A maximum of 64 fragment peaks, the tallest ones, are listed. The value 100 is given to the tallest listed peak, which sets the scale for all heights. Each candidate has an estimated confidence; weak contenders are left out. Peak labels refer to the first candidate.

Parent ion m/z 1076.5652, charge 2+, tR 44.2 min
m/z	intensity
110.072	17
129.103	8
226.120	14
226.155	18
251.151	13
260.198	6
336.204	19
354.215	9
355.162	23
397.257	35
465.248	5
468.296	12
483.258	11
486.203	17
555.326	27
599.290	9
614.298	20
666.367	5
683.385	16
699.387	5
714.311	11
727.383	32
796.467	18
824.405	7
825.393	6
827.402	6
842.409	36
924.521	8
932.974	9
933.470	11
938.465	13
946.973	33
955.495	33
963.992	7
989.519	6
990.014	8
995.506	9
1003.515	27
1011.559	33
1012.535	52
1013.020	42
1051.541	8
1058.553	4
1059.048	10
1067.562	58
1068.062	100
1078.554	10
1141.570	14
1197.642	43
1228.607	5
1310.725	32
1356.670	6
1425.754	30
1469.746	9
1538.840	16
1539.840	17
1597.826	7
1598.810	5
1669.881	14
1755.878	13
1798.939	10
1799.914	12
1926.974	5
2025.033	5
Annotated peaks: 260.20 -> y2 | 397.26 -> y3 | 468.30 -> y4 | 555.33 -> y5 | 683.39 -> y6 | 796.47 -> y7 | 924.52 -> y8 | 1011.56 -> y9 | 1197.64 -> y10 | 1310.73 -> y11 | 1425.75 -> y12 | 1538.84 -> y13 | 1669.88 -> y14 | 1926.97 -> y16 | 963.99 -> y16^2 | 226.16 -> b2 | 354.22 -> b3 | 483.26 -> b4 | 614.30 -> b5 | 727.38 -> b6 | 842.41 -> b7 | 955.50 -> b8 | 1141.57 -> b9 | 1228.61 -> b10 | 1356.67 -> b11 | 1469.75 -> b12 | 1755.88 -> b15 | 946.97 -> b16^2 | 1003.52 -> b17^2 | 129.10 -> y1-H2O | 336.20 -> b3-H2O | 465.25 -> b4-H2O | 824.41 -> b7-H2O | 938.47 -> b8-NH3 | 699.39 -> a6 | 1067.56 -> parent-H2O^2 | 1068.06 -> parent-NH3^2 | 226.12 -> internal-PQ | 251.15 -> internal-HL | 355.16 -> internal-PQE | 486.20 -> internal-PQEM | 599.29 -> internal-PQEMI | 714.31 -> internal-PQEMID | 110.07 -> imm H | 1539.84 -> y13+i
Suggested sequence: KPQEMIDIWSQLQSAHLK (confident)
Molecular formula: C96H154N26O28S
Monoisotopic mass: 2151.1147 Da
Matched intensity: 80%
Protein: N-acetyllactosaminide beta-1,3-N-acetylglucosaminyltransferase 2 (B3GNT2, Q9NY97)
Organism: Homo sapiens
Precursor neutral mass: 2151.116 Da

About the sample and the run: In terms of species, the sample is from Homo sapiens. Protein digestion was performed with trypsin. Note that fragmentation was by HCD.